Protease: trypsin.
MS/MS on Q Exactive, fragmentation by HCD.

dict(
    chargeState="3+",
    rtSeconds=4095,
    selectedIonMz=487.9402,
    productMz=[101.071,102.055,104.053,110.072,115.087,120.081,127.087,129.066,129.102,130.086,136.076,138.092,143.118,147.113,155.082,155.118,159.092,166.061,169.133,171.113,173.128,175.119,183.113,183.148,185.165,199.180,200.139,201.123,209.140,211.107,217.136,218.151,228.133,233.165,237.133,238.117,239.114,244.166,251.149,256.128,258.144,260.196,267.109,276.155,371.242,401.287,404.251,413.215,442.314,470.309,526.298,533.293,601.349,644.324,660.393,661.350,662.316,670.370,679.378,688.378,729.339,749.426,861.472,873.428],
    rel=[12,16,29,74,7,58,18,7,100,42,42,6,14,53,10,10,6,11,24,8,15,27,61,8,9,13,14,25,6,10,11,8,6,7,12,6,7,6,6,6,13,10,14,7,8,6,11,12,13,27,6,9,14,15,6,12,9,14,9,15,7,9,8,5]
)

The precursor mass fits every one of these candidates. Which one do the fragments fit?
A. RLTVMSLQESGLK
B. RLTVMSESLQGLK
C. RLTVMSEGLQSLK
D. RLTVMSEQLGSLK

A, namely RLTVMSLQESGLK. Looking at matched b and y ions, we get 10 for A, 7 for B, 7 for C and 8 for D.

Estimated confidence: very high, 99%
Peak annotations: 147.113 is y1+, 260.196 is y2+, 404.251 is y4+, 533.293 is y5+, 661.350 is y6+, 861.472 is y8+, 371.242 is b3+, 470.309 is b4+, 601.349 is b5+, 688.378 is b6+, 129.102 is y1-H2O+, 130.086 is y1-NH3+, 258.144 is y5-H2O++, 644.324 is y6-NH3+, 127.087 is b2-NH3++, 670.370 is b6-H2O+, 442.314 is a4+, 101.071 is immonium Q, 102.055 is immonium E, 104.053 is immonium M